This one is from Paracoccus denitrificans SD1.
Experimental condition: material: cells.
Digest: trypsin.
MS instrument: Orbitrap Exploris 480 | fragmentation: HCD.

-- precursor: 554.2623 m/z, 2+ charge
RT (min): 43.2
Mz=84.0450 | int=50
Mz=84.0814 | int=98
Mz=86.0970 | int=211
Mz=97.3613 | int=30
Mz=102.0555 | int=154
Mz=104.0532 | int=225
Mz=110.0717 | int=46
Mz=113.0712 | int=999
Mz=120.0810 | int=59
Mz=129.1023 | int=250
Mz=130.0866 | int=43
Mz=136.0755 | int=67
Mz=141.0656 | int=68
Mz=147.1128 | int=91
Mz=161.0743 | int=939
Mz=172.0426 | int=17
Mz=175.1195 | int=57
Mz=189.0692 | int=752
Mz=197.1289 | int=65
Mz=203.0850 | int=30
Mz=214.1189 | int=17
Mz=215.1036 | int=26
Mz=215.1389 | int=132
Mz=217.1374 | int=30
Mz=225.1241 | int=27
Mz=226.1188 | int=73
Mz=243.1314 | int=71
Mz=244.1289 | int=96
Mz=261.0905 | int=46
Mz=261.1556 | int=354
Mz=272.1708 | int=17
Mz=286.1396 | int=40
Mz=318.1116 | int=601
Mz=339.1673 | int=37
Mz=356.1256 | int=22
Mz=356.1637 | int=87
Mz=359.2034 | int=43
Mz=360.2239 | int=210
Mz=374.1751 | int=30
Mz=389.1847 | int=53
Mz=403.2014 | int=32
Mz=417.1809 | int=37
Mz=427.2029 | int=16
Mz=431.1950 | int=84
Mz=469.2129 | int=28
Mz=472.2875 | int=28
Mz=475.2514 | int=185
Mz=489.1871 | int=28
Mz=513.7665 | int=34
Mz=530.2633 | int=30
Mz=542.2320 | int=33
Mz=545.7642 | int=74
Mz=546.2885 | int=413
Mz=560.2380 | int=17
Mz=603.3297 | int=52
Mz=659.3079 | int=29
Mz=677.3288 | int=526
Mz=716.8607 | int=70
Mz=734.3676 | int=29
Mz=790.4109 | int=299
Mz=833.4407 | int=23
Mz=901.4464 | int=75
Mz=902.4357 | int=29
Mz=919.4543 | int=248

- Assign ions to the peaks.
  immonium E-18 (84.0450); immonium K-17 (84.0814); immonium L/I (86.0970); immonium E (102.0555); immonium M (104.0532); y1-18 (129.1023); y1-17 (130.0866); y1 (147.1128); a2 (161.0743); b2 (189.0692); int MA (203.0850); int VN (214.1189); int DV (215.1036); int EL-28 (215.1389); int EL-18 (225.1241); int EL (243.1314); y2-17 (244.1289); int ME (261.0905); y2 (261.1556); int ADV (286.1396); b3 (318.1116); y6^2 (339.1673); int MEL-18 (356.1637); y3 (360.2239); int MEL (374.1751); a4 (403.2014); int MADV (417.1809); b4 (431.1950); y4 (475.2514); y5 (546.2885); y6 (677.3288); y7 (790.4109); y8-18 (901.4464); y8-17 (902.4357); y8 (919.4543)

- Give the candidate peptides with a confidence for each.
  GMELMADVNK
Certainty: 0.99
Other possibilities: n/a

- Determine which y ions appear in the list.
  y1, y2, y3, y4, y5, y6, y7 and y8.

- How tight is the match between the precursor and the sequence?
  The m/z calculates to 554.2623, so the error is 0.0 ppm.

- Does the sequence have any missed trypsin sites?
  Count: 0.